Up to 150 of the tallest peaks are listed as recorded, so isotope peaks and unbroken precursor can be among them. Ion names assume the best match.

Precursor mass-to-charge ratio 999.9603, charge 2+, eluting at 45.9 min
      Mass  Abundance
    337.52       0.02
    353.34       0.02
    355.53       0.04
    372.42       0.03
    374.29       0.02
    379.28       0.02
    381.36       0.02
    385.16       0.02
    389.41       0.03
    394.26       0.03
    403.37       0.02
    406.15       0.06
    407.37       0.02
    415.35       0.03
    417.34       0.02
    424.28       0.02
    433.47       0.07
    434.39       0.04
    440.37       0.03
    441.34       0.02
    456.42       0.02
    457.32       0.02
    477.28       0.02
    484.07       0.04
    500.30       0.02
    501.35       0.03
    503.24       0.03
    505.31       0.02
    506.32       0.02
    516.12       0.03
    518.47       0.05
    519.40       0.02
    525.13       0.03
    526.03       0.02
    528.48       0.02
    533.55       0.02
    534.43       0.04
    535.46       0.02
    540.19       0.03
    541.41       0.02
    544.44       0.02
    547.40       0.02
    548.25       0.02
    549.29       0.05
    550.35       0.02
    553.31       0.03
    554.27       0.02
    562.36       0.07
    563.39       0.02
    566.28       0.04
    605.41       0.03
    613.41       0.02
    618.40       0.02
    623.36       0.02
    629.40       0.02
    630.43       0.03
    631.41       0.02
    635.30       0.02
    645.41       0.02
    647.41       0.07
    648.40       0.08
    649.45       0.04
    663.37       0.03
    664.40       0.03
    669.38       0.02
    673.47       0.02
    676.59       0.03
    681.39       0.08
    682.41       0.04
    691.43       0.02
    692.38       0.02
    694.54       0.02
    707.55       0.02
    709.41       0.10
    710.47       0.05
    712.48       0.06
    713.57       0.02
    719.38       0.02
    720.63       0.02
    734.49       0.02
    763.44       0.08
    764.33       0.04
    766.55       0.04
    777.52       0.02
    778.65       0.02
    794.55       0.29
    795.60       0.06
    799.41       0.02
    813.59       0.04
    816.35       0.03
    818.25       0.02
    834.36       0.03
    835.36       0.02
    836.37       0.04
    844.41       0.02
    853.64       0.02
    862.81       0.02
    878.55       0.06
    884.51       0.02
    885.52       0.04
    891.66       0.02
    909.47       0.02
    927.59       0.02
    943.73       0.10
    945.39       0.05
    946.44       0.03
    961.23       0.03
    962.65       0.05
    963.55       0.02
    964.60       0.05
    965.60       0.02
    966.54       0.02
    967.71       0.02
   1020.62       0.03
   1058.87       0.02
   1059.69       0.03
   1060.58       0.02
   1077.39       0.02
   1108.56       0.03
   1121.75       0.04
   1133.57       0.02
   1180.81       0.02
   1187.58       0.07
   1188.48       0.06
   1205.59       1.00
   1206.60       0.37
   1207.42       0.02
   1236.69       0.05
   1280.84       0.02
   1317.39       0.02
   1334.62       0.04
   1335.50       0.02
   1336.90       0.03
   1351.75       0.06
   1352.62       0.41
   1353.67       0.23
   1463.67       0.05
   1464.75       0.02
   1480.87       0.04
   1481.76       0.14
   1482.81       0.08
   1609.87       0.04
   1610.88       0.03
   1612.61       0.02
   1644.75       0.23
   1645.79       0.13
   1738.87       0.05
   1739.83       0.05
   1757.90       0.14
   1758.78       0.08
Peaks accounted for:
y5	648.40
y6	763.44
y7	878.55
y9	1108.56
y10	1205.59
y11	1352.62
y12	1481.76
y13	1644.75
y14	1757.90
y15++	943.73
b4	518.47
b5	647.41
b6	794.55
b7	891.66
b8	1020.62
b9	1121.75
b10	1236.69
b11	1351.75
b12	1480.87
b13	1609.87
b14	1738.87
y10-H2O	1187.58
b5-H2O	629.40
a6	766.55
y5 iso1	649.45
y6 iso1	764.33
b6 iso1	795.60
y10 iso1	1206.60
y11 iso1	1353.67
y12 iso1	1482.81
b13 iso1	1610.88
y13 iso1	1645.79
y14 iso1	1758.78
Possible sequences:
1. IKIYEFPETDDEEENK (confidence 0.99)
Chemical formula: C88H131N19O34; Calculated mass: 1997.9106 Da; Error: -2.3 ppm; Matched intensity: 56%; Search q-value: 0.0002; Protein: Septin-7 (SEPTIN7, Q16181); Observed mass: 1997.906 Da; Residues whose order the peaks leave open: N15-K16

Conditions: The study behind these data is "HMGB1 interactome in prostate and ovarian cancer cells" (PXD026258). The sample was prepared from Homo sapiens. Recorded for this sample: material: cancer cells. The protein sample was treated with trypsin for digestion. Peptides were fragmented with CID and the spectra were recorded on LTQ Orbitrap Velos. Fragment tolerance: 0.5 m/z.